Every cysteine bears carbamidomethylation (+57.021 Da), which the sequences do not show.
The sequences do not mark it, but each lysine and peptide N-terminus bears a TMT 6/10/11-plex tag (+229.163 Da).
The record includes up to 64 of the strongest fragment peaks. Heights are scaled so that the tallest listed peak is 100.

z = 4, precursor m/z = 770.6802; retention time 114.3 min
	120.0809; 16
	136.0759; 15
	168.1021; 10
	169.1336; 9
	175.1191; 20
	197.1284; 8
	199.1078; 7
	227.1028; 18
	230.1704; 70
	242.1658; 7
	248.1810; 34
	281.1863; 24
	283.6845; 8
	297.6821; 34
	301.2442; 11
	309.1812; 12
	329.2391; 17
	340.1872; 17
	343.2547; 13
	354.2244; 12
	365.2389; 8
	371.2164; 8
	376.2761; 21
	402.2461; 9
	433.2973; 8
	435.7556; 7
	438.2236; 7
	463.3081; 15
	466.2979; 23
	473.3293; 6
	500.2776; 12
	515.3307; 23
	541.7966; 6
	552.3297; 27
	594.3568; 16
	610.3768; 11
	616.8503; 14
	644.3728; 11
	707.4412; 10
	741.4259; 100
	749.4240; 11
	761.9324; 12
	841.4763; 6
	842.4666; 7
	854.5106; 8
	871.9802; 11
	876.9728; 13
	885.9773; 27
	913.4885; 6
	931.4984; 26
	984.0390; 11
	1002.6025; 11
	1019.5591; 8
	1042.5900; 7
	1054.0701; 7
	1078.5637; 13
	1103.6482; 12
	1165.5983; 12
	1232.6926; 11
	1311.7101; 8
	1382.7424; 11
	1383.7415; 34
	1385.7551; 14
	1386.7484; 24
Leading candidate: VHQLYETIQRWSPVASTLPELVQR
Conf.: 99%
Other possibilities: none close
Calculated monoisotopic mass: 3078.6817 Da
Precursor error: +3.2 ppm
Share of listed intensity explained: 55%
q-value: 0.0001
Protein's organism: Mus musculus
Fragment assignments: 741.4259 = y6, 230.1704 = tag ion, 297.6821 = b3²⁺, 885.9773 = b12²⁺, 466.2979 = b2, 515.3307 = y4, 175.1191 = y1, 227.1028 = PE internal, 340.1872 = LPE internal, 329.2391 = b1, 594.3568 = b3, 136.0759 = imm Y, 876.9728 = b12-H2O²⁺, 354.2244 = b4²⁺, 500.2776 = b6²⁺, 749.4240 = b10²⁺, 984.0390 = b14²⁺, 301.2442 = a1, 644.3728 = y5, 707.4412 = b4, 169.1336 = PV-CO internal, 402.2461 = y3, 1019.5591 = b15²⁺, 197.1284 = PV internal, 371.2164 = y6²⁺, 854.5106 = y7, 842.4666 = b11²⁺, 199.1078 = PE-CO internal, 1054.0701 = b16-H2O²⁺, 1042.5900 = y9, 435.7556 = b5²⁺, 541.7966 = b7-H2O²⁺

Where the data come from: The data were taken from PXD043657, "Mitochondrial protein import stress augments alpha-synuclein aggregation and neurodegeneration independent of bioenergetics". Species sampled: Mus musculus. Conditions of this sample: material: spinal cord, Triton X-100 insoluble fraction; extract: 0.5% Triton X-100 insoluble fraction. Enzymatic digestion was performed using trypsin. Instrument of acquisition: Orbitrap Fusion Lumos.